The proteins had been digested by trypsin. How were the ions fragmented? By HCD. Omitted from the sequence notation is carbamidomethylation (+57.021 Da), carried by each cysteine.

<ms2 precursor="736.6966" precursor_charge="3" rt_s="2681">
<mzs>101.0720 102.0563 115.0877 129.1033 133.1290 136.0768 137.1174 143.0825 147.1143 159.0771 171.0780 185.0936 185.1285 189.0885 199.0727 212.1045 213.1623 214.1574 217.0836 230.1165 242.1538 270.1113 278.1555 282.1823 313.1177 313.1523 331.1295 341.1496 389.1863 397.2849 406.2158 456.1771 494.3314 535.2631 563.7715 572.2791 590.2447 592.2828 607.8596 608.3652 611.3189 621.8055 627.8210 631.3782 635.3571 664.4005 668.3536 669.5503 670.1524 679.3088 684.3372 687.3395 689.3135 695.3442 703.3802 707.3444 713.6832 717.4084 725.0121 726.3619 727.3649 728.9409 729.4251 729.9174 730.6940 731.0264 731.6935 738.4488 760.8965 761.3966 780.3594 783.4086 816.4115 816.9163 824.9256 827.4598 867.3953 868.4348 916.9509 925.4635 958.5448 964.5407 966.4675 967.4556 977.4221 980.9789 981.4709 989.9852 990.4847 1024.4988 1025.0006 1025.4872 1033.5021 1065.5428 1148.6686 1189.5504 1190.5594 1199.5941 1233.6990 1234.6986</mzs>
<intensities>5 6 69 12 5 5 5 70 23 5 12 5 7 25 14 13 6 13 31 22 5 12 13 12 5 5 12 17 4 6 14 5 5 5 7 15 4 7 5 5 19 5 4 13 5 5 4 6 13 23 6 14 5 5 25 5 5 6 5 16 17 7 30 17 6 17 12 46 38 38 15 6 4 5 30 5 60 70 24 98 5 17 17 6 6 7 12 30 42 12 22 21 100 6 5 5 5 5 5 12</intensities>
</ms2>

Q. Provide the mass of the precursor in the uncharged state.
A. The expression (m/z − 1.00728) × 3 evaluates to 2207.068 Da.

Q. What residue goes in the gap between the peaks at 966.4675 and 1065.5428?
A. The two peaks differ by 99.0753; this matches valine (V), residue mass 99.0684.

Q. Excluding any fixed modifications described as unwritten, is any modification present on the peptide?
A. No.

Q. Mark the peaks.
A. 147.1143 is y1+ +K; 278.1555 is y2+ +M; 406.2158 is y3+ +Q; 535.2631 is y4+ +E; 592.2828 is y5+ +G; 679.3088 is y6+ +S; 780.3594 is y7+ +T; 867.3953 is y8+ +S; 966.4675 is y9+ +V; 1065.5428 is y10+ +V; 611.3189 is y11++ +R; 703.3802 is y13++ +AL; 760.8965 is y14++ +D; 824.9256 is y15++ +Q; 868.4348 is y16++ +S; 925.4635 is y17++ +N; 989.9852 is y18++ +E; 1033.5021 is y19++ +S; 143.0825 is b2+ +AA; 230.1165 is b3+ +S; 572.2791 is b11++; 621.8055 is b12++ +V; 129.1033 is y1-H2O+; 389.1863 is y3-NH3+; 816.4115 is y15-NH3++; 916.9509 is y17-NH3++; 980.9789 is y18-H2O++; 981.4709 is y18-NH3++; 1024.4988 is y19-H2O++; 1025.0006 is y19-NH3++; 212.1045 is b3-H2O+; 341.1496 is b4-H2O+; 456.1771 is b5-NH3+; 563.7715 is b11-NH3++; 115.0877 is a2+; 730.6940 is precursor-H2O+++; 731.0264 is precursor-NH3+++; 159.0771 is int. AS; 171.0780 is int. ST-H2O; 185.1285 is int. AL; 189.0885 is int. ST; 199.0727 is int. SE-H2O; 217.0836 is int. SE; 313.1177 is int. SEN-H2O; 331.1295 is int. SEN; 101.0720 is Q immonium; 102.0563 is E immonium; 761.3966 is y14++ isotope; 816.9163 is y15-NH3++ isotope; 990.4847 is y18++ isotope

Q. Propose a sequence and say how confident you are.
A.
1. AASENSQDALRVVSTSGEQMK [99%]

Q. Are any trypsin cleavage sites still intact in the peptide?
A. Yes, 1: after R11.